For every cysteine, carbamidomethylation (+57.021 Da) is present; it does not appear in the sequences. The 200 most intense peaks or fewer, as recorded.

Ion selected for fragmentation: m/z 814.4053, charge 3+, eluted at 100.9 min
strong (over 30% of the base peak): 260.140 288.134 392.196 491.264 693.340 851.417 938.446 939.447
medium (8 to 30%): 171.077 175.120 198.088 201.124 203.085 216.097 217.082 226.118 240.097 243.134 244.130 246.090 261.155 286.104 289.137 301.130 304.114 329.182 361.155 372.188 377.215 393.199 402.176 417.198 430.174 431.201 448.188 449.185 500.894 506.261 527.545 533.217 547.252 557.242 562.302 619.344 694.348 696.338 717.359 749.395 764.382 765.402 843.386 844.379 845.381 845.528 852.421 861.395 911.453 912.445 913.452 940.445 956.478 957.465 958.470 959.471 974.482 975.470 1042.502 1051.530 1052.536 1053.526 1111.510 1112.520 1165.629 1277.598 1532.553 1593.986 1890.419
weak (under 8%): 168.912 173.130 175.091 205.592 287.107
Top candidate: TWNMSQLLSTDLLSSAMAVMNK
Confidence in the match: 99%
Competing matches: none
Modifications: none
Formula: C104H173N27O34S3
Theoretical neutral mass: 2440.1800 Da
Intensity explained: 61%
Bond coverage: 15 of 21
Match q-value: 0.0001
Peak assignments: 261.16 -> y2, 392.20 -> y3, 491.26 -> y4, 562.30 -> y5, 693.34 -> y6, 764.38 -> y7, 851.42 -> y8, 938.45 -> y9, 1051.53 -> y10, 288.13 -> b2, 402.18 -> b3, 533.22 -> b4, 861.40 -> b7, 974.48 -> b8, 1277.60 -> b11, 244.13 -> y2-NH3, 417.20 -> y8-H2O++, 843.39 -> b7-H2O, 956.48 -> b8-H2O, 260.14 -> a2, 173.13 -> LS-CO internal, 175.09 -> AM-CO internal, 198.09 -> SQ-H2O internal, 201.12 -> LS internal, 203.09 -> AM internal, 216.10 -> SQ internal, 217.08 -> TD internal, 246.09 -> NM internal, 286.10 -> STD-H2O internal, 301.13 -> WN internal, 304.11 -> STD internal, 329.18 -> SQL internal, 361.16 -> SAMA internal, 289.14 -> b2 13C, 393.20 -> y3 13C, 694.35 -> y6 13C, 852.42 -> y8 13C, 939.45 -> y9 13C, 940.45 -> y9 13C2, 1052.54 -> y10 13C
Probably co-isolated: IGMGQIEEVIEQAEYELETTR, charge 3, m/z 813.40; its peaks: 175.12 -> y1, 377.22 -> y3, 619.34 -> y5, 911.45 -> y7, 957.47 -> b9

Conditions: The protein sample was treated with trypsin for digestion. MS2 fragmentation method: HCD.